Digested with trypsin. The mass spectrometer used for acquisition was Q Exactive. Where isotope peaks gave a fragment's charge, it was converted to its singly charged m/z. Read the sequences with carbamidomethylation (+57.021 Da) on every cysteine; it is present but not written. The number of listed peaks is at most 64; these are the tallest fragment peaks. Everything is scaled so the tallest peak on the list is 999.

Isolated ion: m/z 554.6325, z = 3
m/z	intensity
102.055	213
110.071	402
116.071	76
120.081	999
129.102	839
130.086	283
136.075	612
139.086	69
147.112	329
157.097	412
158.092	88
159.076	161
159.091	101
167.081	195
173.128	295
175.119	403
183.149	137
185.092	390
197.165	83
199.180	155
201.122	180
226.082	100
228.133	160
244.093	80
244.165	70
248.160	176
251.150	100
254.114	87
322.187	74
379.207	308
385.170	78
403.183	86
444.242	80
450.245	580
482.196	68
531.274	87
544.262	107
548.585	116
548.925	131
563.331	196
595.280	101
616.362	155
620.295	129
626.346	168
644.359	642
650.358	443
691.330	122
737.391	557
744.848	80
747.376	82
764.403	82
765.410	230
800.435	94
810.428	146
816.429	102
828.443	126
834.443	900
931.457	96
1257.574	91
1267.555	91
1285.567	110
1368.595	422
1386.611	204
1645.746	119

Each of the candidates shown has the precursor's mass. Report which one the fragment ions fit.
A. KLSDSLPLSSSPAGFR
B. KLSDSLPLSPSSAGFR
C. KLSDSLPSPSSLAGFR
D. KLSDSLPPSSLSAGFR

Final answer: C, KLSDSLPSPSSLAGFR. Per candidate, the matched b and y ions number 7 for A, 7 for B, 12 for C and 9 for D.

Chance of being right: 99%
Labelled peaks: 120.08 -> imm F, 157.10 -> internal PS-CO, 158.09 -> y(1)-NH3, 167.08 -> internal PS-H2O, 173.13 -> internal LS-CO, 175.12 -> y(1), 185.09 -> internal PS, 201.12 -> internal LS, 322.19 -> y(2), 379.21 -> y(3), 403.18 -> internal LSDS, 444.24 -> b(4), 450.25 -> y(4), 531.27 -> b(5), 563.33 -> y(5), 616.36 -> a(6), 626.35 -> b(6)-H2O, 644.36 -> b(6), 650.36 -> y(6), 737.39 -> y(7), 810.43 -> b(8)-H2O, 816.43 -> y(8)-H2O, 828.44 -> b(8), 834.44 -> y(8)